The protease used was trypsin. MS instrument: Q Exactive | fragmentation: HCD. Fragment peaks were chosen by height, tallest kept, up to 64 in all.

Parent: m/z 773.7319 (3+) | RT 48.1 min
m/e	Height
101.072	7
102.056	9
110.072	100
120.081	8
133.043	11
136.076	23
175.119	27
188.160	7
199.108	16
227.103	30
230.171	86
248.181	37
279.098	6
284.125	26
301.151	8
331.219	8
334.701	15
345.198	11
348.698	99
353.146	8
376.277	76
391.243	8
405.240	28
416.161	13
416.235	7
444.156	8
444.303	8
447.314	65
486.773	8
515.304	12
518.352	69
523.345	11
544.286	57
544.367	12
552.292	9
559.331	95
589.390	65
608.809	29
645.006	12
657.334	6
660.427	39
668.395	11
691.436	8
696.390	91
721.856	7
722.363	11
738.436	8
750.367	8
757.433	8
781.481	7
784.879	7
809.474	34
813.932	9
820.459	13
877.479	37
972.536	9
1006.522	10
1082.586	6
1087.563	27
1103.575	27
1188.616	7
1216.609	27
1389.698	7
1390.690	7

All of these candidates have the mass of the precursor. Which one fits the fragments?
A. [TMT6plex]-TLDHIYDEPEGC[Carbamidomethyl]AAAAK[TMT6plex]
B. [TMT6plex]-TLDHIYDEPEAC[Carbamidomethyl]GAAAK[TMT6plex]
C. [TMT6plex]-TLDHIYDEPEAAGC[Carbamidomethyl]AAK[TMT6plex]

A, that is, [TMT6plex]-TLDHIYDEPEGC[Carbamidomethyl]AAAAK[TMT6plex]. Looking at matched b and y ions, we get 26 for A, 23 for B and 22 for C.

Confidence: 0.99
Ions assigned: 102.056: immonium E; 110.072: immonium H; 133.043: immonium C(cam); 136.076: immonium Y; 199.108: internal EP-28; 227.103: internal EP; 230.171: whole tag; 279.098: internal YD; 284.125: internal PEG; 331.219: b1; 348.698: b4^2; 376.277: y1; 405.240: b5^2; 444.156: internal PEGC[Carbamidomethyl]; 444.303: b2; 447.314: y2; 486.773: b6^2; 518.352: y3; 544.286: b7^2; 552.292: y9^2; 559.331: b3; 589.390: y4; 608.809: b8^2; 657.334: b9^2; 660.427: y5; 668.395: a4; 696.390: b4; 721.856: b10^2; 722.363: b10^2 isotope; 750.367: b11^2; 781.481: a5; 809.474: b5; 820.459: y6; 877.479: y7; 972.536: b6; 1006.522: y8; 1087.563: b7; 1103.575: y9; 1188.616: a8; 1216.609: b8